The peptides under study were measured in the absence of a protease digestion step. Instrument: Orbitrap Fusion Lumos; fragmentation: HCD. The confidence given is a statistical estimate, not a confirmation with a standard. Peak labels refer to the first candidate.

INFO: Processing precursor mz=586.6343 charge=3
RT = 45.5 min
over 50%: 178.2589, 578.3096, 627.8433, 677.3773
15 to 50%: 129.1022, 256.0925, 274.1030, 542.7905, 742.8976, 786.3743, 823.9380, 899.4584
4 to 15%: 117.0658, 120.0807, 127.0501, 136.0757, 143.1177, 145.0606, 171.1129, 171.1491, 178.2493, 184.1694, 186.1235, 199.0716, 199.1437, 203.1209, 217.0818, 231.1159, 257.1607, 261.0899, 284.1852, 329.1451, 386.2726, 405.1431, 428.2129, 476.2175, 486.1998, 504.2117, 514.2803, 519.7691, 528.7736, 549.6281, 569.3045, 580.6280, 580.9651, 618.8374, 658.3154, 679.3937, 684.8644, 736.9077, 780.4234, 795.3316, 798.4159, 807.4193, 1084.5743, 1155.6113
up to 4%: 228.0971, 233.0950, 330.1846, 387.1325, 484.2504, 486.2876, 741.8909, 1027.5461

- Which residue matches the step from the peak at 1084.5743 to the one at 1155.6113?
  The spacing of 71.0370 matches alanine (A), whose residue mass is 71.0371.

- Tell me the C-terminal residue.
  V (valine).

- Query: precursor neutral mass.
  1756.881 Da [(m/z − 1.00728) × 3].

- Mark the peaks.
  y6 658.3154
y7 +Q 786.3743
y8 +L 899.4584
y9 +K 1027.5461
y9++ 514.2803
y10 +G 1084.5743
y10++ 542.7905
y11 +A 1155.6113
y11++ 578.3096
y12++ +V 627.8433
y13++ +V 677.3773
y14++ +M 742.8976
y15++ +E 807.4193
b2 +GS 145.0606
b3 +E 274.1030
b4 +M 405.1431
b5 +V 504.2117
y11-H2O++ 569.3045
y12-H2O++ 618.8374
y15-H2O++ 798.4159
b2-H2O 127.0501
b3-H2O 256.0925
b4-H2O 387.1325
b5-H2O 486.1998
a2 117.0658
a5 476.2175
precursor-H2O+++ 580.6280
internal VA-CO 143.1177
internal VA 171.1129
internal VV-CO 171.1491
internal GK 186.1235
internal SE-H2O 199.0716
internal VV 199.1437
internal MV-CO 203.1209
internal SE 217.0818
internal MV 231.1159
internal EM-CO 233.0950
internal AGK 257.1607
internal EM 261.0899
internal MVV 330.1846
precursor-H2O+++ iso1 580.9651

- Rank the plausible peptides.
  GSEMVVAGKLQDRGPDV
Confidence: confident

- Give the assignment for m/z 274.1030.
  For m/z 274.1030, the assignment is b3: the first 3 residues (GSE), charge 1+.

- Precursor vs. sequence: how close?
  The m/z calculates to 586.6332, so the error is +1.9 ppm.